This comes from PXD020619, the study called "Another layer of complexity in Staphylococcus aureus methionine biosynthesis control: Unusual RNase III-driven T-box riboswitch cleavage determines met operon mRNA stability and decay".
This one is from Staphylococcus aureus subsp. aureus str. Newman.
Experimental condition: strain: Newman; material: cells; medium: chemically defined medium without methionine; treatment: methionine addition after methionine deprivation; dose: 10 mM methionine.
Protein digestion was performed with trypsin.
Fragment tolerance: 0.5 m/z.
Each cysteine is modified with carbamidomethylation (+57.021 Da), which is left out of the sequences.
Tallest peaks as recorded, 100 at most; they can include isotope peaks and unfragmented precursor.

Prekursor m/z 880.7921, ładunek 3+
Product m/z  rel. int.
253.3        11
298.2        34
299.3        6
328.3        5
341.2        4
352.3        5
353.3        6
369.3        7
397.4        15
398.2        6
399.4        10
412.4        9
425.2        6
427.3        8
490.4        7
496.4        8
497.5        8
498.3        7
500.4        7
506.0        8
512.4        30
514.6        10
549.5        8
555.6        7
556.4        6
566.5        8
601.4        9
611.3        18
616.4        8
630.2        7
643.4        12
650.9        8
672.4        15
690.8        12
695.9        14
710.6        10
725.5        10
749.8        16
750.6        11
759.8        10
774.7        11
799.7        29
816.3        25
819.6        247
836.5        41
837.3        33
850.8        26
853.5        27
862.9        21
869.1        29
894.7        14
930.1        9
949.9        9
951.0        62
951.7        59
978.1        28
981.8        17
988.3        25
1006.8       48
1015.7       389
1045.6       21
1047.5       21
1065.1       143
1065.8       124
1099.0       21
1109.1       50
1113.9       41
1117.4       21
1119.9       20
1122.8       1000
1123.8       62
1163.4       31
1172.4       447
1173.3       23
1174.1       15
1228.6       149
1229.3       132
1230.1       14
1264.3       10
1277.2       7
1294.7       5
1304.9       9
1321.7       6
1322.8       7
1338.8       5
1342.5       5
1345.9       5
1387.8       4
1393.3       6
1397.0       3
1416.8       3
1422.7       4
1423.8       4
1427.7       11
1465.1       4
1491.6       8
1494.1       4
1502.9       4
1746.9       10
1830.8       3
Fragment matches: 298.2 b3; 512.4 b5; 819.6 y21+++; 862.9 b16-H2O++; 951.0 y16++; 1015.7 y17++; 1065.1 y18++; 1122.8 y19++; 1172.4 y20++; 1228.6 y21++
Assignment: AILVDVENDSIETLTETFK[Label:13C(6)15N(2)]PFDK[Label:13C(6)15N(2)] (fairly confident)
Formula: C106[13C]12H186N22[15N]4O41; Share of listed intensity explained: 63%; Cleavages seen: 6 of 22; Species: Staphylococcus aureus; Precursor neutral mass: 2639.354 Da; Order not shown by the fragments: A1-I2, N8-K23